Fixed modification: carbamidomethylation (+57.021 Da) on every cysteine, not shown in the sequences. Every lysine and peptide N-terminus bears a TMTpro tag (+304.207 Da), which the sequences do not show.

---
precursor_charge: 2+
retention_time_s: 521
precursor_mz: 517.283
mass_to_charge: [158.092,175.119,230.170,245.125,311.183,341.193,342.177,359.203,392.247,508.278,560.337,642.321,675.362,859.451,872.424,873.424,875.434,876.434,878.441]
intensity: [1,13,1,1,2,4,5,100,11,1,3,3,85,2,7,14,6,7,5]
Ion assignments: y3 (359.203), b4 (675.362), y1 (175.119), b1 (392.247), y3-NH3 (342.177), y3-H2O (341.193), y6 (642.321), b3 (560.337), b6 (859.451), y2-NH3 (245.125), p-H2O²⁺ (508.278), y1-NH3 (158.092)
Call: SPADPSR
Estimated probability: 95%
Formula: C37[13C]7H73N11[15N]2O15 | Cleavages seen: 4 of 6 | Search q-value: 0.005 | Organism: Mus musculus | Precursor neutral mass: 1032.551 Da

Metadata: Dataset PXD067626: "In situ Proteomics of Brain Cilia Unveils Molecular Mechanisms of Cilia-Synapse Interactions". The material is from Mus musculus. Sample conditions: extract: streptavidin-enriched biotinylated proteins; fraction: fraction 9. The peptides result from digestion with trypsin. Precursor fragmentation: HCD.